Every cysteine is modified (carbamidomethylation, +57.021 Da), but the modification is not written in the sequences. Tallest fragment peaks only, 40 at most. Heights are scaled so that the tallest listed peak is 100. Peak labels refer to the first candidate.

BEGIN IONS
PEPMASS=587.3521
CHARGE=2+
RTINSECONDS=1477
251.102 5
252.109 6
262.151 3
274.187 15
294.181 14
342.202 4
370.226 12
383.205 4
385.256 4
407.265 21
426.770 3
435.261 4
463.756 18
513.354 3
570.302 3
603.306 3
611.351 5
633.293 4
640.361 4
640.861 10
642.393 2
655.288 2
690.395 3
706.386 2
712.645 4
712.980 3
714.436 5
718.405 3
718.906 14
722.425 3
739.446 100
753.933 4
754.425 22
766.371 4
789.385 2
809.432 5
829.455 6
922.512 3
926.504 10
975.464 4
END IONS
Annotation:
m/z 513.354: y4+
m/z 642.393: y5+ +E
m/z 739.446: y6+ +P
m/z 370.226: y6++
m/z 426.770: y7++ +I
m/z 435.261: b4+
m/z 722.425: y6-NH3+
m/z 294.181: a3+
m/z 407.265: a4+
m/z 383.205: internal PER
Sequences that fit:
1) [Gln->pyro-Glu]-QPLIPERPIK	0.90
Mods: cyclisation to pyroglutamate on the N-terminus
Chemical formula: C55H92N14O14
Calculated monoisotopic mass: 1172.6917 Da
Error: -1.8 ppm
Intensity explained: 47%
Bonds covered: 4 of 9
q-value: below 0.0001
Source protein: NADH-quinone oxidoreductase subunit C (nuoC, Q1D8S6)
Protein positions: 135-144

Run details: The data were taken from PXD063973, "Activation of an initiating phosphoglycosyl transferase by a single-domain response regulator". The specimen is from Myxococcus xanthus DK 1622. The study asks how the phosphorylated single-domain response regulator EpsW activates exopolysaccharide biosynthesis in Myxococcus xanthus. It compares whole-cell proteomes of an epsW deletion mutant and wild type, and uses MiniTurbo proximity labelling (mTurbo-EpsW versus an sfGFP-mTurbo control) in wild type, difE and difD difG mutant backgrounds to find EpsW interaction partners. Sample conditions: strain: DK1622 background; material: cells. Digestion: trypsin. Precursors were fragmented using HCD; instrument: Orbitrap Exploris 480.